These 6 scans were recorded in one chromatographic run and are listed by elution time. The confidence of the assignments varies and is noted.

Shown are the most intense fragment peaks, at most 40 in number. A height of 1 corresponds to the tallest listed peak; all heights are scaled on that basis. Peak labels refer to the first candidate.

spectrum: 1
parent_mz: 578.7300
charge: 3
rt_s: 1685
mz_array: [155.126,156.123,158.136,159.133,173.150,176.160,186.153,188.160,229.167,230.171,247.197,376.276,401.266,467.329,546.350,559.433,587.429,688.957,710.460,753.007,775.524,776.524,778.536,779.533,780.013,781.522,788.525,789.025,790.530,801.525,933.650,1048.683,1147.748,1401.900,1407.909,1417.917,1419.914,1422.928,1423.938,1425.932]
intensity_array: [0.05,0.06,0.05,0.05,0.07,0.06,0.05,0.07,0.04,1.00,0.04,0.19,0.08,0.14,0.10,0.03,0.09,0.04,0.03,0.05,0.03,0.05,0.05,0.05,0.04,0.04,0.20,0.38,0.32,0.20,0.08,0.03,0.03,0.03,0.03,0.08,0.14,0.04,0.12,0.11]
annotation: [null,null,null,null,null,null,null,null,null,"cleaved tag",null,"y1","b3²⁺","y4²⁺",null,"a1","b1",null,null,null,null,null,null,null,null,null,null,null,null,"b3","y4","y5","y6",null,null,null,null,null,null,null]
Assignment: [TMT6plex]-K[TMT6plex]VDSLK[TMT6plex]K[TMT6plex]
Probability: 70%

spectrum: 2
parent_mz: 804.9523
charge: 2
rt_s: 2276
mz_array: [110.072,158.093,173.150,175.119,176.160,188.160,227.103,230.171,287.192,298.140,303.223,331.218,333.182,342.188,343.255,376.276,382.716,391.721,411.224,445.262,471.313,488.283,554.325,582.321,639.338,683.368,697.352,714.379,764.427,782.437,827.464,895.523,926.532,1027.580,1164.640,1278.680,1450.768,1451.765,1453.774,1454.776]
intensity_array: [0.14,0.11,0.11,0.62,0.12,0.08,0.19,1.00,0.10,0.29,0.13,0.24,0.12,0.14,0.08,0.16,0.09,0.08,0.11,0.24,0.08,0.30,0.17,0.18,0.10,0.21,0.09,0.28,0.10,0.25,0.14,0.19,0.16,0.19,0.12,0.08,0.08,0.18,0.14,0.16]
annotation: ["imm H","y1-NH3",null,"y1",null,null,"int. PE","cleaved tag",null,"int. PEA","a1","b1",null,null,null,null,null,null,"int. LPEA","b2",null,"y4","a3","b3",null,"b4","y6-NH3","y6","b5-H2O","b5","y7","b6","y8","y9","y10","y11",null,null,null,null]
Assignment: [TMT6plex]-TNHTVLPEALER
Probability: 99%
Calculated mass: 1607.8834 Da; Share of listed intensity explained: 75%; Stretches of unproven order: P7-E8, A9-E11

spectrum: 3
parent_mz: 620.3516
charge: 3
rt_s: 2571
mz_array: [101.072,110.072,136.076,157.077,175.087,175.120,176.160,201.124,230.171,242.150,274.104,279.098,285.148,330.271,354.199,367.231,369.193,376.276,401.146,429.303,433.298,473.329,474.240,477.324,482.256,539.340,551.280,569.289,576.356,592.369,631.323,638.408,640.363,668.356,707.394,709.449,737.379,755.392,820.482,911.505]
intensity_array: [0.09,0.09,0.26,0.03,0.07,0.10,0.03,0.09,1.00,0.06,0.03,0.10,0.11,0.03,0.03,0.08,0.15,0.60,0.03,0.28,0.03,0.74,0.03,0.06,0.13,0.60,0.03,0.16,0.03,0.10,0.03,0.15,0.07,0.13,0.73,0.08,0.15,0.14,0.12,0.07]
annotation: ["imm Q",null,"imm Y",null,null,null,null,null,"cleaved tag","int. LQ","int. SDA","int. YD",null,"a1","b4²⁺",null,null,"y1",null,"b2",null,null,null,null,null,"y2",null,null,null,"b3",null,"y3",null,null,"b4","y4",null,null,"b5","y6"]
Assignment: K[TMT6plex]AYDLQSDAVYK[TMT6plex]
Probability: 90%
Other possibilities: [TMT6plex]-KAYDLQSDAVYK[TMT6plex] (10%)
Calculated mass: 1858.0242 Da; Share of listed intensity explained: 64%; Protein's organism: Mus musculus; Stretches of unproven order: K1-A2, S7-D8

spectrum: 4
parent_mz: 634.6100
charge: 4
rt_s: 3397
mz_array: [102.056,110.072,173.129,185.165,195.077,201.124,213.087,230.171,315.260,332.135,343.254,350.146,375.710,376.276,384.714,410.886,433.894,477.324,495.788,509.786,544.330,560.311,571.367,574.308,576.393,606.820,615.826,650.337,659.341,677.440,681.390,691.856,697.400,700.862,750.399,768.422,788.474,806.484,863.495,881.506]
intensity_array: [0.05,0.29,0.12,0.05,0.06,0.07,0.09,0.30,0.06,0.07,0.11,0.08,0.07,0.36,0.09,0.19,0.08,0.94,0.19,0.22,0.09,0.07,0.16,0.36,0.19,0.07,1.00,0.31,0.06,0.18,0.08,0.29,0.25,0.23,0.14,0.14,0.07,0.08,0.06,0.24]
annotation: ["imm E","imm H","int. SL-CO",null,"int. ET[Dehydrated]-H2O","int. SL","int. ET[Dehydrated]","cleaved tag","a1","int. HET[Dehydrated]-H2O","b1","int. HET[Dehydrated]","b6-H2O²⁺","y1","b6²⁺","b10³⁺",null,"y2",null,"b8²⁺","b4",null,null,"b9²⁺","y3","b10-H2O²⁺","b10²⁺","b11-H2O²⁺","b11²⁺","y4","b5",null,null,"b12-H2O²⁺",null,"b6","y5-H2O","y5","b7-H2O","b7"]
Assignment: [TMT6plex]-LSGGHSLHET[Dehydrated]STVLVETVTK[TMT6plex]
Probability: 65%
Other possibilities: [TMT6plex]-LSGGHSLHETS[Dehydrated]TVLVETVTK[TMT6plex] (25%)
Protein's organism: Mus musculus

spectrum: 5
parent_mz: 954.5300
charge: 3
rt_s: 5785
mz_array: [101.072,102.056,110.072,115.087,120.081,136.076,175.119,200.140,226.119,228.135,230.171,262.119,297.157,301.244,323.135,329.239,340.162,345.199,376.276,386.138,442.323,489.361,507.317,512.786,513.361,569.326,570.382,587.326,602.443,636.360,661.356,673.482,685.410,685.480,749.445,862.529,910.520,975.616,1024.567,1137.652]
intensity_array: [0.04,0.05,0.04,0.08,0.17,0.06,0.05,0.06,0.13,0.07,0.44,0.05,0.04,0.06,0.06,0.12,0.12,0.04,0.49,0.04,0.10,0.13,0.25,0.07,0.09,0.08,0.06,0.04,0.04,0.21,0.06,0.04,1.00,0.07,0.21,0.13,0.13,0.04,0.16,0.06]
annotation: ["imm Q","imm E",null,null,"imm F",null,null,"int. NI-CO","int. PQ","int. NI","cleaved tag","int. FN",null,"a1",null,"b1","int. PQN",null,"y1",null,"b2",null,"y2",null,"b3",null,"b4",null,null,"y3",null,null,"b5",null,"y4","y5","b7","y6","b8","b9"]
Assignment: [TMT6plex]-VLAGDPQNISDVDAFNLLLEMK[TMT6plex] isolated at M+1
Probability: 98%
Calculated mass: 2859.5458 Da; Share of listed intensity explained: 82%; Stretches of unproven order: P6-Q7, S10-N16

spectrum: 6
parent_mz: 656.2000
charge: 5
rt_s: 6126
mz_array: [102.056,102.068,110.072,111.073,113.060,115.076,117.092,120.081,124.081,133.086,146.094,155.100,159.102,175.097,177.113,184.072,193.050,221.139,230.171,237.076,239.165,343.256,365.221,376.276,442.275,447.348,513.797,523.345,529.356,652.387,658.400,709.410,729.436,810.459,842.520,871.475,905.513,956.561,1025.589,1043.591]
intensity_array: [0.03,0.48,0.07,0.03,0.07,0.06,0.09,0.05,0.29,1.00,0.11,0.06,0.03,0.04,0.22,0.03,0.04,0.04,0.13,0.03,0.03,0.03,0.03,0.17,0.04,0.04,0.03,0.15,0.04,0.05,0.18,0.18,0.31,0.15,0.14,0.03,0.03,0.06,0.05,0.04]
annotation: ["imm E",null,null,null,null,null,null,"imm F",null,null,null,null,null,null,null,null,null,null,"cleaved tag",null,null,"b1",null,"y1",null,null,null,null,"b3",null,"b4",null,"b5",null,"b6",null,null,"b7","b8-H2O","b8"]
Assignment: [TMT6plex]-LSVEALNSLTGEFK[TMT6plex]GK[TMT6plex]YYPLK[TMT6plex] isolated at M+3
Probability: 90%
Calculated mass: 3272.9196 Da; Share of listed intensity explained: 26%; Protein's organism: Mus musculus; Stretches of unproven order: S2-V3, L9-L20

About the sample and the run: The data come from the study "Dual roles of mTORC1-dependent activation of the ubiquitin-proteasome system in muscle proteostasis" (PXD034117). Derived from Mus musculus. Recorded for this sample: material: skeletal muscle. Protease used: trypsin. Spectra from Q Exactive HF.